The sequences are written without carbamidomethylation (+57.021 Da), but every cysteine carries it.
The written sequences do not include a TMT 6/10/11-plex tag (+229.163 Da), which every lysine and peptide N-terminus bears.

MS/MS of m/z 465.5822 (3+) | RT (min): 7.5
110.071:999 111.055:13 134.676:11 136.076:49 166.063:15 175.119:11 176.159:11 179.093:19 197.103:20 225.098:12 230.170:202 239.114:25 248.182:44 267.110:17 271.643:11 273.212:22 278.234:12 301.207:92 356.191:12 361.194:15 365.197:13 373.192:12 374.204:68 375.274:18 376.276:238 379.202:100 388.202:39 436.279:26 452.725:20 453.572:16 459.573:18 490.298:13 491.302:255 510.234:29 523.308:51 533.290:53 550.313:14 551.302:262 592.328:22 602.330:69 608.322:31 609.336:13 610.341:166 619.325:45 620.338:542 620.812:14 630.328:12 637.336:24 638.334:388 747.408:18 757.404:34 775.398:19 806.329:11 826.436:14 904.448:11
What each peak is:
* 110.071 = imm H
* 136.076 = imm Y
* 197.103 = int. SH-CO
* 225.098 = int. SH
* 230.170 = whole tag
* 239.114 = int. HE-CO
* 267.110 = int. HE
* 273.212 = a_1+
* 301.207 = b_1+
* 376.276 = y_1+
* 379.202 = y_4++
* 388.202 = b_5++
* 436.279 = a_2+
* 452.725 = b_6++
* 491.302 = y_2+
* 510.234 = b_7++
* 523.308 = a_3+
* 533.290 = b_3-H2O+
* 551.302 = b_3+
* 602.330 = y_3-H2O+
* 610.341 = a_4+
* 638.334 = b_4+
* 757.404 = y_4+
* 775.398 = b_5+
Top candidate: AYSSHEDK
Estimated probability: 99%
Mods: only the fixed ones | Molecular formula: C55[13C]8H97N13[15N]2O20 | Theoretical neutral mass: 1393.7243 Da | Mass error: +0.3 ppm | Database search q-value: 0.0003 | Source protein: Pappalysin-2 (PAPPA2, Q9BXP8) | Location: 1195-1202 | Protein's organism: Homo sapiens | Precursor neutral mass: 1393.725 Da | Order not shown by the fragments: Y2-S3

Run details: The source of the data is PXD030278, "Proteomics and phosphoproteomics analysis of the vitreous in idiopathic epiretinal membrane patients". Organism of origin: Homo sapiens. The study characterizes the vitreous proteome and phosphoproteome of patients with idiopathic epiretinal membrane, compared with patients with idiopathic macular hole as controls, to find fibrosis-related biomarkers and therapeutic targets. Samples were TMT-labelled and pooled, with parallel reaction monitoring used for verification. Recorded for this sample: material: vitreous humor. Digestion was done with trypsin. Fragment spectra were generated by HCD and measured on Orbitrap Exploris 480.